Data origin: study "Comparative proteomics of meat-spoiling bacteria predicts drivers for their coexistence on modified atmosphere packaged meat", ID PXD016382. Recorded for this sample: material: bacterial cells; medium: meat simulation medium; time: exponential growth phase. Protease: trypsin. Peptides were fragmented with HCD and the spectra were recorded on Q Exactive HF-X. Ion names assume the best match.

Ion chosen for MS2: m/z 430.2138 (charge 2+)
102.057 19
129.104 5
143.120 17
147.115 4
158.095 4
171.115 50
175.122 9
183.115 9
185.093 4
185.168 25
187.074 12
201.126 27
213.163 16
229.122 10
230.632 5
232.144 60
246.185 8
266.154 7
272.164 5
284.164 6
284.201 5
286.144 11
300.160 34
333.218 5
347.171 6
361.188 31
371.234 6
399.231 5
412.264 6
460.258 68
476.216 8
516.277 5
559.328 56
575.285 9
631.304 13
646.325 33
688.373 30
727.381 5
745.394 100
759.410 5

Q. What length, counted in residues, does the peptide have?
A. Peptide length = 7 residues.

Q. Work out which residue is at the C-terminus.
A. It is arginine (R).

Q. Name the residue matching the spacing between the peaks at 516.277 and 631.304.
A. For a gap of 115.027, the match is aspartate (D), with residue mass 115.027.

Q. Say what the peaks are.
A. 158.095 [y1-NH3+], 175.122 [y1+], 201.126 [a2+], 229.122 [b2+], 232.144 [y2+], 516.277 [y4+], 631.304 [y5+]

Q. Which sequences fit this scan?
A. DIDFHGR [98%]
Likely interfering peptide: LGEVVEGR/2 at m/z 429.74, with 171.115 [b2+], 300.160 [b3+], 361.188 [y3+], 399.231 [b4+], 460.258 [y4+], 559.328 [y5+], 688.373 [y6+], 745.394 [y7+]